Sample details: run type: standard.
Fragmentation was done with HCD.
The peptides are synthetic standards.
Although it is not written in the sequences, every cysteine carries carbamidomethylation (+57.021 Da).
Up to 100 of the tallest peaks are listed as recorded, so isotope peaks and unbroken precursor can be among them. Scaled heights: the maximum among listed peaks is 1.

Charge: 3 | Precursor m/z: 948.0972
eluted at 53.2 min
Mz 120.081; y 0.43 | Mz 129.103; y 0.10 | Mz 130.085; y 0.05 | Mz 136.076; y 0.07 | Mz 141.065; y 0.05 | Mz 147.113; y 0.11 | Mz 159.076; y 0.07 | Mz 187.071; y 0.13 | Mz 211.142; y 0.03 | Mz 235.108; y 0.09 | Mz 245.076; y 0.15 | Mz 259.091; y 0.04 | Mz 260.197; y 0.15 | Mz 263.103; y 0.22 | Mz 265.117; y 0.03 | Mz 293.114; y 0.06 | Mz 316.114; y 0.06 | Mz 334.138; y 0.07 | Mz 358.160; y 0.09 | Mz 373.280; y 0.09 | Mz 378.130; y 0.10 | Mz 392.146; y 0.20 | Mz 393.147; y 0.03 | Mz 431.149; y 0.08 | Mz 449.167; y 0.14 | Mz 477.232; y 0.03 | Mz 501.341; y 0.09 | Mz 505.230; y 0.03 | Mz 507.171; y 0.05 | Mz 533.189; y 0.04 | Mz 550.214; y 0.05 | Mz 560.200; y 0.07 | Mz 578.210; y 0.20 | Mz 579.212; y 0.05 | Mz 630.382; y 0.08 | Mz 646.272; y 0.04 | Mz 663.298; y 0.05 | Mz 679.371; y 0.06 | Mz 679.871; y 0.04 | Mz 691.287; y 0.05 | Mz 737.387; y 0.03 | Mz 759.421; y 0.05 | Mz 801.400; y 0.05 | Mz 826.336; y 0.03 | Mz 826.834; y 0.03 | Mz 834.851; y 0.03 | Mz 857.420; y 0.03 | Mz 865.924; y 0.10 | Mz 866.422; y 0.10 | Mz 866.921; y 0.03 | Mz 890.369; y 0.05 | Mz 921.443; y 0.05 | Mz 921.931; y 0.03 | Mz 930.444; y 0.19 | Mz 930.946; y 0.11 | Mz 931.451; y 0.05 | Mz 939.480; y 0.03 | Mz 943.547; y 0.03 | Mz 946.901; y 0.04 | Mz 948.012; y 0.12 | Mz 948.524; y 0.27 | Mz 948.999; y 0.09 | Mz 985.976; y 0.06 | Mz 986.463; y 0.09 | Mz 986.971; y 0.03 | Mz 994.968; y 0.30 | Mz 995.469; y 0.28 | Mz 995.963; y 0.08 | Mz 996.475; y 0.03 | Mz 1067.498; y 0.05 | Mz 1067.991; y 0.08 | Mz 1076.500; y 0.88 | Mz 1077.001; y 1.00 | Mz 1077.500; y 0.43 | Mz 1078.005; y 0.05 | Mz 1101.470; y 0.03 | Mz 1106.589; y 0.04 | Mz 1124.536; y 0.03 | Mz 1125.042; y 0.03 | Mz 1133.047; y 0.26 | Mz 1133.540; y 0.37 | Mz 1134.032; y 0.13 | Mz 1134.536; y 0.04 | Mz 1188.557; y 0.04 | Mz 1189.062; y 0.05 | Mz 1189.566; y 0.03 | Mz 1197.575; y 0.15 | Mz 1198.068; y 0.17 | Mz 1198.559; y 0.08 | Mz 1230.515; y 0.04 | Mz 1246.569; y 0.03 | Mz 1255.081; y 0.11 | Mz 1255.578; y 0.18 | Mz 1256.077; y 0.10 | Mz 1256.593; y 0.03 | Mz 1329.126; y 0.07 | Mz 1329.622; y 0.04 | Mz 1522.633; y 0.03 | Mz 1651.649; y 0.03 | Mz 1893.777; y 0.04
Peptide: ADFDEIYEEEEDEERALEEQLLK
Reliability: near certain
Mods: none | Molecular formula: C122H184N28O50 | Precursor error: -0.6 ppm | Explained intensity: 87% | Backbone bonds with an ion: 17 of 22 | Precursor neutral mass: 2841.270 Da
Marked peaks: F immonium 120.081; y1-H2O 129.103; y1-NH3 130.085; Y immonium 136.076; y1 147.113; a2 159.076; b2 187.071; int. DF-CO 235.108; int. DE 245.076; int. EE 259.091; y2 260.197; int. DF 263.103; int. YE-CO 265.117; int. YE 293.114; b3 334.138; int. DEI 358.160; y3 373.280; int. DFD 378.130; int. FDE 392.146; int. FDE iso1 393.147; b4-H2O 431.149; b4 449.167; y4 501.341; int. FDEI 505.230; int. DFDE 507.171; a5 550.214; b5-H2O 560.200; b5 578.210; b5 iso1 579.212; y5 630.382; a6 663.298; y11^2 679.371; y11^2 iso1 679.871; b6 691.287; y6 759.421; y13^2 801.400; y14-NH3^2 857.420; y14^2 865.924; y14^2 iso1 866.422; y14^2 iso2 866.921; y15-H2O^2 921.443; y15-NH3^2 921.931; y15^2 930.444; y15^2 iso1 930.946; y15^2 iso2 931.451; y8 943.547; y16-H2O^2 985.976; y16-NH3^2 986.463; y16-NH3^2 iso1 986.971; y16^2 994.968; y16^2 iso1 995.469; y16^2 iso2 995.963; y17-H2O^2 1067.498; y17-NH3^2 1067.991; y17^2 1076.500; y17^2 iso1 1077.001; y17^2 iso2 1077.500; y17^2 iso3 1078.005; y18-NH3^2 1124.536; y18-NH3^2 iso1 1125.042; y18^2 1133.047; y18^2 iso1 1133.540; y18^2 iso2 1134.032; y18^2 iso3 1134.536; y19-H2O^2 1188.557; y19-H2O^2 iso1 1189.062; y19-H2O^2 iso2 1189.566; y19^2 1197.575; y19^2 iso1 1198.068; y19^2 iso2 1198.559; y20-NH3^2 1246.569; y20^2 1255.081; y20^2 iso1 1255.578; y20^2 iso2 1256.077